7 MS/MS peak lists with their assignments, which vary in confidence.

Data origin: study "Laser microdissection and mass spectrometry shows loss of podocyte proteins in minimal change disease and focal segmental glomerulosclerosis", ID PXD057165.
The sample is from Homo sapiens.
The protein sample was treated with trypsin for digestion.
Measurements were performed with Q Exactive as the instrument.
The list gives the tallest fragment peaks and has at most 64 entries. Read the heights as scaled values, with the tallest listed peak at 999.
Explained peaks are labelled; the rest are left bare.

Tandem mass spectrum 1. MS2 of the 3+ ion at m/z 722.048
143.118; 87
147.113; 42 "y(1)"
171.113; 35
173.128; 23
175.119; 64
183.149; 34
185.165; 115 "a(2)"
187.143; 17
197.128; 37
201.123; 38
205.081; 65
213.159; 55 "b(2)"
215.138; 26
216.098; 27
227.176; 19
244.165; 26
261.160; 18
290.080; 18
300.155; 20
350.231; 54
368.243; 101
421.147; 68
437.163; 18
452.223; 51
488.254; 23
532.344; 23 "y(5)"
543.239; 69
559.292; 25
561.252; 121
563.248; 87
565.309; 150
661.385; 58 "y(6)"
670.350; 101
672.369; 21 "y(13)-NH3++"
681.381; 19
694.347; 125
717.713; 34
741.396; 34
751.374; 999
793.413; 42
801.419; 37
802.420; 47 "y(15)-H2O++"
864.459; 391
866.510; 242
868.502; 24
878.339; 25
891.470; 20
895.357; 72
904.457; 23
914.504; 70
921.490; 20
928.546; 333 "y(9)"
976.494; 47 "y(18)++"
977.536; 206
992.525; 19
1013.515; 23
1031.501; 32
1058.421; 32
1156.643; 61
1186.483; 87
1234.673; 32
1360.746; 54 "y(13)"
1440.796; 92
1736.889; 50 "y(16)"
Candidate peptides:
1. LVSQDNFGFDLPAVEAATK(+14.02)K [0.35]
2. something unlisted [0.65]
Measured neutral mass: 2163.122 Da

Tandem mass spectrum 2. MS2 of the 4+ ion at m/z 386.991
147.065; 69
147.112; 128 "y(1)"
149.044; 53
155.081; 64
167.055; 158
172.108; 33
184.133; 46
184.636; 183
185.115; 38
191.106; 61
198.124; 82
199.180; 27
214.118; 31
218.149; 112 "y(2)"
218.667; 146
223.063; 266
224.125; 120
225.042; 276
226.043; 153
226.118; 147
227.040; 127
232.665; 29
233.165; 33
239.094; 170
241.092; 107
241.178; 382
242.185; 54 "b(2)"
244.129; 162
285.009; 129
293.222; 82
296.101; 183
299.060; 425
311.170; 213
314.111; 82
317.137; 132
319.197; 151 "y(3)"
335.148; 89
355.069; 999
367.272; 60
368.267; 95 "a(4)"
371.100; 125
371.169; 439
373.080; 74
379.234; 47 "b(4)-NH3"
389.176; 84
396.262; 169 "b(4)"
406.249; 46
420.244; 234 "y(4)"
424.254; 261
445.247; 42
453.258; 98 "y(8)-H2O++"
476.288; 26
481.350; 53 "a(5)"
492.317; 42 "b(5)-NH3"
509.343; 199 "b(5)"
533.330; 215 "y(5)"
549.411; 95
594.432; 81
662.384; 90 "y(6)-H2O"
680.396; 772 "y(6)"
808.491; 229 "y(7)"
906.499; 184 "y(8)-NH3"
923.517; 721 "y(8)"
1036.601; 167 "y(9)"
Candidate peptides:
1. LKGPLLN(+0.98)KFLTTAK [0.98]
Calculated mass: 1543.9338 Da; Protein: Complement C3 (C3, P01024); Organism: Homo sapiens; Measured neutral mass: 1543.935 Da; Order taken from the database: L1-K2, G3-P4

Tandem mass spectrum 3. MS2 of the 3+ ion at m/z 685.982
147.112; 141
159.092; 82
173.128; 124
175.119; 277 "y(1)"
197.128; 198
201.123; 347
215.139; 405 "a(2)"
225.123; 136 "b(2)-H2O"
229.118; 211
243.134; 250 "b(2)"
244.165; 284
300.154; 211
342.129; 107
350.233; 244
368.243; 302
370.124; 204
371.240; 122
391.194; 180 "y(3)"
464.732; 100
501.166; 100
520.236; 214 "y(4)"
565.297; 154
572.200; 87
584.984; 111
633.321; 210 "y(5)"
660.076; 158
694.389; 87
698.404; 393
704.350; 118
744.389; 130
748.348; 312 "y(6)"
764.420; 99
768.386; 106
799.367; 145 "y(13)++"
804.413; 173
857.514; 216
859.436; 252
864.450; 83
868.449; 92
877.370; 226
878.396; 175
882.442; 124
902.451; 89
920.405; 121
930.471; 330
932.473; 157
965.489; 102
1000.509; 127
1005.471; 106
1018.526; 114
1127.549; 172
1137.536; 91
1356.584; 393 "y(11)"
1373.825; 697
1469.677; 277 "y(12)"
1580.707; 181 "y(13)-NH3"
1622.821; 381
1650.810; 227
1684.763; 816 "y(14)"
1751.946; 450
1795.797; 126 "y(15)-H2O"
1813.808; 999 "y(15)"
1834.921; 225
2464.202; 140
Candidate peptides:
1. ELESQISELQEDLESER plus a sodium ion in place of a proton (+21.982 Da), site not determined [0.90]
Protein: Myosin-9 (MYH9, P35579); Organism: Homo sapiens; Measured neutral mass: 2054.924 Da

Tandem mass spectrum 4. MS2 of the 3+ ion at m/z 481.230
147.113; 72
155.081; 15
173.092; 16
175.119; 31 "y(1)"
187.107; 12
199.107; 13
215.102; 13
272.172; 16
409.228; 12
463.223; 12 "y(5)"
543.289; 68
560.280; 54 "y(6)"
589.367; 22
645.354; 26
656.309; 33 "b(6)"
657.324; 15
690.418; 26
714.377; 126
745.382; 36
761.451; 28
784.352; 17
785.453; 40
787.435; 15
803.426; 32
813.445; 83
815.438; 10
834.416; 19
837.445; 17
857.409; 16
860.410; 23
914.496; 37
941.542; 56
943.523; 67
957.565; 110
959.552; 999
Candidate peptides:
1. (+57.02)-GRQEAGPEPSGSGR [0.30]
2. something unlisted [0.70]
Measured neutral mass: 1440.668 Da

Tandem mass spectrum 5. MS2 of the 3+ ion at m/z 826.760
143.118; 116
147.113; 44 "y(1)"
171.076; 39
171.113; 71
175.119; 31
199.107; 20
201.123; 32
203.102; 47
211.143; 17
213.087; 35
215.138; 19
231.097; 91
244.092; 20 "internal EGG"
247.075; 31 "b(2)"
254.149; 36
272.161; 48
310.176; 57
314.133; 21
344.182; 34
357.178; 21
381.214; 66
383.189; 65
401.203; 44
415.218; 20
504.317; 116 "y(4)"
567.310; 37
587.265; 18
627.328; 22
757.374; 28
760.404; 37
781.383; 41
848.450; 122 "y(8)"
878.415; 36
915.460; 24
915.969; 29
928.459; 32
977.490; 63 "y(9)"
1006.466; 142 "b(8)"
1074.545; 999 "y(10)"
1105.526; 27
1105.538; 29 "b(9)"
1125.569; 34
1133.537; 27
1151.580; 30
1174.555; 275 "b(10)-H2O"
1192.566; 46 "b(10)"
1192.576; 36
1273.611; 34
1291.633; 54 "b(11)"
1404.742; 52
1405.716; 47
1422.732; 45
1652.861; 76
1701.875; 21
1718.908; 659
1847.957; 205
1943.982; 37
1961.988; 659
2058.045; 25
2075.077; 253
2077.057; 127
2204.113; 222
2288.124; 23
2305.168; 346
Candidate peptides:
1. MDYPK(+14.02)QTQVSVLPEGGETPLFK [0.80]
2. something unlisted [0.20]
Measured neutral mass: 2477.258 Da

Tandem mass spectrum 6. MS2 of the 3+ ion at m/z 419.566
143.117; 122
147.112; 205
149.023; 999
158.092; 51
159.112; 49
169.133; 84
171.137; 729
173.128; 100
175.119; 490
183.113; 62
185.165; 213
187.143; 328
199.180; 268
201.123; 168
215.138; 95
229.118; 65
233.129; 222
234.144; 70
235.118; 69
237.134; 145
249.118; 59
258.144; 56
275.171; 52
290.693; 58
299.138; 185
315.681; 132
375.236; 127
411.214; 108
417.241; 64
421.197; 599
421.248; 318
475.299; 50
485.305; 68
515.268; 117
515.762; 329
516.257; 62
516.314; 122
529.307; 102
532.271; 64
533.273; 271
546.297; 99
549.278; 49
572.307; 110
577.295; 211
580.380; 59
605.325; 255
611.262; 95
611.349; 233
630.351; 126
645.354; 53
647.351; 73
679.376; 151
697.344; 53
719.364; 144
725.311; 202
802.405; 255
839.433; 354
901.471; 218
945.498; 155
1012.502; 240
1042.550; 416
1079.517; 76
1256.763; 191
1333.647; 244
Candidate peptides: no confident match
Measured neutral mass: 1255.676 Da

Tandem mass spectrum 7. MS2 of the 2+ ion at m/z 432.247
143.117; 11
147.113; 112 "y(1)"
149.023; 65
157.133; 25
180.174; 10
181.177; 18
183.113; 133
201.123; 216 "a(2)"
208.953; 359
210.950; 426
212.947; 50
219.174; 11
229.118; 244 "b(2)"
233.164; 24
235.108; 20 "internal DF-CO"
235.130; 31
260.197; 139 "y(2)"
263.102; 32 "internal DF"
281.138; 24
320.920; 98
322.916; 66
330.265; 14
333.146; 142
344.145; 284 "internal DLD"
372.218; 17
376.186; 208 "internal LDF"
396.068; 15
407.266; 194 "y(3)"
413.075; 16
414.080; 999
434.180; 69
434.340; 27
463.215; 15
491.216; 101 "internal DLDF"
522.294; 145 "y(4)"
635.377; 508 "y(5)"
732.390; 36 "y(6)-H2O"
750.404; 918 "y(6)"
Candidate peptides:
1. LDLDFLK [0.80]
2. LDDLFLK [0.10]
Measured neutral mass: 862.479 Da